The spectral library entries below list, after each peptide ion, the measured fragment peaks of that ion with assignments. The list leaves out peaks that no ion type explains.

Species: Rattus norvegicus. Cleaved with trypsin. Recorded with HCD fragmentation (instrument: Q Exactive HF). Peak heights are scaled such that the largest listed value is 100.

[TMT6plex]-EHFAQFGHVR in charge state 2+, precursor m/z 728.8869
110.072   44 H immonium
175.119   77 y1
230.171   100 intact tag
331.217   26 a1
359.214   70 b1
468.273   18 y4
496.273   36 b2
592.296   25 b8^2
615.343   22 y5
643.338   22 b3
714.368   16 b4
719.879   34 precursor-18^2
720.376   69 precursor-17^2
814.432   37 y7
842.434   16 b5
961.502   43 y8
1046.537   20 b7
1098.562   49 y9
1183.581   13 b8
1282.641   16 b9
P(correct): 0.99